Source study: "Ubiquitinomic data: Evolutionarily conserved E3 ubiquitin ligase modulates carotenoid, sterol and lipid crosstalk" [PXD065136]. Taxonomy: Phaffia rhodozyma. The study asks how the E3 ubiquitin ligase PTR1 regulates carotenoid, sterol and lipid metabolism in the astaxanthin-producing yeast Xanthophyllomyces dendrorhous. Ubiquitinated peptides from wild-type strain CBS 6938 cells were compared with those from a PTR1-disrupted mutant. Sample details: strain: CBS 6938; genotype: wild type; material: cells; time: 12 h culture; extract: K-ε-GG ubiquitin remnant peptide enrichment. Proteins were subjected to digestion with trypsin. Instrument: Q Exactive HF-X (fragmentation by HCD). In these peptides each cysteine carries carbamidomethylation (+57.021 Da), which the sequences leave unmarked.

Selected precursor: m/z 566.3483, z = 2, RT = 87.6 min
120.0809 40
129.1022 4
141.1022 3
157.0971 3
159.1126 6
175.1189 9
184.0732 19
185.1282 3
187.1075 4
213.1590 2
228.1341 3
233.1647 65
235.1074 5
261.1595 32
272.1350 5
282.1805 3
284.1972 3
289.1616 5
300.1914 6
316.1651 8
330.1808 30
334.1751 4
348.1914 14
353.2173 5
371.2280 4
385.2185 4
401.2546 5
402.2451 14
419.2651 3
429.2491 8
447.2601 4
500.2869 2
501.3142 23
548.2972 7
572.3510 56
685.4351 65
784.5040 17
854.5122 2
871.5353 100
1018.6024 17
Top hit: IFSVLAVINR [0.99]
PTMs: none; Calculated mass: 1130.6812 Da; Precursor mass error: +0.8 ppm; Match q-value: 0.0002; Neutral mass: 1130.682 Da; Order taken from the database: none
Marked peaks:
871.54 y8
233.16 a2
685.44 y6
572.35 y5
120.08 imm(F)
261.16 b2
330.18 b3-H2O
501.31 y4
784.50 y7
1018.60 y9
348.19 b3
402.25 y3
175.12 y1
316.17 FSV-H2O internal
429.25 b4-H2O
300.19 SVL internal
159.11 SV-CO internal
272.14 y2-NH3
289.16 y2
235.11 FS internal
187.11 SV internal
334.18 FSV internal
447.26 b4
371.23 SVLA internal
385.22 y3-NH3
284.20 VLA internal
419.27 a4
228.13 IN internal
282.18 SVL-H2O internal
185.13 LA internal
213.16 VL internal
854.51 y8-NH3